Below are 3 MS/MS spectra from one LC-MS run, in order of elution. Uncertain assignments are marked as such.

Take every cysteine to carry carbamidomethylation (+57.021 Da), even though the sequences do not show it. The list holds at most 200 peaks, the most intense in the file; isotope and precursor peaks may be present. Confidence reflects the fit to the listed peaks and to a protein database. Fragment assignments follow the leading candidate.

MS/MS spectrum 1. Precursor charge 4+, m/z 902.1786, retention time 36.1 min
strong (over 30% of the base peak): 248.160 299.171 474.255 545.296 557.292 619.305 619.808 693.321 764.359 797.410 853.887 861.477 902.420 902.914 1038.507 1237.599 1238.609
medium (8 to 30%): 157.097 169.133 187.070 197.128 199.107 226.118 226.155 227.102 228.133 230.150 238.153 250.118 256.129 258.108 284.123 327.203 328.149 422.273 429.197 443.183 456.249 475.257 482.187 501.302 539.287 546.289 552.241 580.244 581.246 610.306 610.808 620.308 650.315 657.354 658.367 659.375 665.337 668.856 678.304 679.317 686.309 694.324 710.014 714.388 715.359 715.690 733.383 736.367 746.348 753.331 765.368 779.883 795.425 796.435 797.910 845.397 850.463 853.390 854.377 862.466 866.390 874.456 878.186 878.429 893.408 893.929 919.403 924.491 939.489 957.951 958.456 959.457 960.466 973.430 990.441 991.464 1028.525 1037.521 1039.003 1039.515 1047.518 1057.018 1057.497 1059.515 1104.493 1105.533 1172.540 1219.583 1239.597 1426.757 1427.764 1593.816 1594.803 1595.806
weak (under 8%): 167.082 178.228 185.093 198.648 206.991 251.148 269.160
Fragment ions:
ion	m/z
y11	1237.599
y4	474.255
y11 iso1	1238.609
y11++	619.305
y11++ iso1	619.808
y2	248.160
int(PSEEHL)	693.321
b5	557.292
y5	545.296
b14++	797.410
y18-H3PO4++ iso1	958.456
b8	850.463
b2	226.155
y6	658.367
b16++	874.456
y4 iso1	475.257
int(EPG)	284.123
b14	1593.816
y11++ iso2	620.308
b14++ iso1	797.910
int(PSEEHL) iso1	694.324
int(PTE)	328.149
y7	795.425
y18-H3PO4++	957.951
y11-H2O	1219.583
int(PTET)	429.197
y11-H2O++	610.306
y24+++	919.403
b4	456.249
y8	924.491
b7-H2O	733.383
int(PPVK)	422.273
y6 iso1	659.375
b5-H2O	539.287
y11-H2O++ iso1	610.808
y2-H2O	230.150
b3	327.203
b12++	668.856
Peptide call: KPTETPPVKETQQEPGEES(+79.97)PVPSEEHLAPETK
Certainty: 90%

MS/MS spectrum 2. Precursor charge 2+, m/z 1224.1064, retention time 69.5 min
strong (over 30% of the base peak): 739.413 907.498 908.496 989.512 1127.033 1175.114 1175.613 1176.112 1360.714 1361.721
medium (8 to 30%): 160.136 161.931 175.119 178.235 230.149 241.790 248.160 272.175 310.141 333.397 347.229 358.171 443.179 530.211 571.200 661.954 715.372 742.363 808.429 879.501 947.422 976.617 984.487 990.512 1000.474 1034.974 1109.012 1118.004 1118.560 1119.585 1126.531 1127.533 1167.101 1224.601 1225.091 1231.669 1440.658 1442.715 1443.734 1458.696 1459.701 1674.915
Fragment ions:
ion	m/z
p-H3PO4++ iso1	1175.613
p-H3PO4++ iso2	1176.112
p-H3PO4++	1175.114
b9-H3PO4	907.498
b13-H3PO4 iso1	1361.721
y9	989.512
b13-H3PO4	1360.714
b9-H3PO4 iso1	908.496
b7	739.413
y2	248.160
b13	1458.696
b13 iso1	1459.701
b8-H3PO4	808.429
int(EPSE)	443.179
b12-H3PO4	1231.669
y10	1118.560
y3	347.229
y9 iso1	990.512
int(PSEES)	530.211
y2-H2O	230.149
Peptide call: SPVLRADS(+79.97)VPNLEPSEESLVTK
Certainty: 70%
Competing matches: S(+79.97)PVLRADSVPNLEPSEESLVTK 20%

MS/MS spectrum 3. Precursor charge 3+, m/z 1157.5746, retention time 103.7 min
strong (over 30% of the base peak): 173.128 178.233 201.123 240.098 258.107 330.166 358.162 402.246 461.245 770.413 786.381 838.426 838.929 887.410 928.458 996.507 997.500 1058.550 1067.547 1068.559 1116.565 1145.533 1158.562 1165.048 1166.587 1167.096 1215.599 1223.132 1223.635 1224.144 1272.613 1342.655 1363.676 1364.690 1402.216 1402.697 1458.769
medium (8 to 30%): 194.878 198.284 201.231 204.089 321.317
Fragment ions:
ion	m/z
y11	1067.547
y10	996.507
y14	1363.676
y8	770.413
a2	173.128
y24-H3PO4++ iso1	1223.635
y17-H3PO4++ iso1	838.929
b2	201.123
y14 iso1	1364.690
int(EQ)	258.107
y21-H3PO4++	1058.550
y23-H3PO4++ iso1	1167.096
y24-H3PO4++ iso2	1224.144
y11 iso1	1068.559
y23++	1215.599
y17++	887.410
int(EQ-H2O)	240.098
y17-H3PO4++	838.426
b3	330.166
y23-H3PO4++	1166.587
y24-H3PO4++	1223.132
b8	928.458
y22++	1165.048
b24-NH3++	1342.655
y4	402.246
int(LDE)	358.162
Peptide call: SLEQLDELITDLVIDSRS(+79.97)PAQAPEPAAEGLGR
Certainty: 75%
Competing matches: SLEQLDELITDLVIDS(+79.97)RSPAQAPEPAAEGLGR 15%

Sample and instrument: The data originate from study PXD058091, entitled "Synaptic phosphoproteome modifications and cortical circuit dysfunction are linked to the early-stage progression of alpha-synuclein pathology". The sample was obtained from Mus musculus. Recorded for this sample: strain: C57; material: sensorimotor cortex homogenate; treatment: alpha-synuclein preformed fibrils; time: 3 months post-injection; extract: phosphopeptide enrichment (PolyMAC). The protease here was trypsin. Instrument: Orbitrap Fusion Lumos, HCD.